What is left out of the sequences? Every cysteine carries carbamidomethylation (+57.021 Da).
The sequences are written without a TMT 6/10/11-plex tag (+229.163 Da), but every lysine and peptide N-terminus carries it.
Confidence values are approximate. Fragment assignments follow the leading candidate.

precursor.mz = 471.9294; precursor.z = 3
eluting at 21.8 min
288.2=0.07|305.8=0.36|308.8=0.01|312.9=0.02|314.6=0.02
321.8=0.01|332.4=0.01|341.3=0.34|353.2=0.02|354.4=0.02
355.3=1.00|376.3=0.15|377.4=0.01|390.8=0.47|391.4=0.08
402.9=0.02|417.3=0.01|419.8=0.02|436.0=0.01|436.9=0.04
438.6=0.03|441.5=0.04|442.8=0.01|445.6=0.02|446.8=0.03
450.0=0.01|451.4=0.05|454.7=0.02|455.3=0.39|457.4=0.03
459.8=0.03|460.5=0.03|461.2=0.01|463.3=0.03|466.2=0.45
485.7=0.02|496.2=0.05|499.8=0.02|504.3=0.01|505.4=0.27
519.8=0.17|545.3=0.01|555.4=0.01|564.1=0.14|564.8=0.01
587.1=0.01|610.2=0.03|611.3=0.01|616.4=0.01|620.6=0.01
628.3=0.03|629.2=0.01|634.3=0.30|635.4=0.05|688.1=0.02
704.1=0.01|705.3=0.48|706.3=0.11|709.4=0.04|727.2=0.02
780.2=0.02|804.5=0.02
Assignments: 376.3 [y1+], 505.4 [y2+], 634.3 [y3+], 705.3 [y4+], 353.2 [y4++], 402.9 [y5++], 459.8 [y6++], 496.2 [b2+], 610.2 [b3+], 305.8 [b3++], 709.4 [b4+], 355.3 [b4++], 390.8 [b5++], 455.3 [b6++], 519.8 [b7++], 466.2 [p-H2O+++], 377.4 [y1+ M+1], 611.3 [b3+ M+1], 635.4 [y3+ M+1], 706.3 [y4+ M+1]
Proposed peptides: {"EHNVAEEK": "99%"}
Modified residues: only the fixed ones
Chemical formula: C55[13C]8H102N14[15N]2O20
Monoisotopic mass: 1412.7665 Da
Error: -0.1 ppm
Cleavages seen: 6 of 7
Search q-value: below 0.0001
Protein's organism: Mus musculus
Order not shown by the fragments: E1-H2

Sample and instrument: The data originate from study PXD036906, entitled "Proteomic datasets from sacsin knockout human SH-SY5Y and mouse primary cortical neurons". Biological source: Mus musculus. Proteins were proteolysed with trypsin. The spectra were recorded with CID fragmentation. Fragment masses are of low resolution, good to about 0.5 m/z.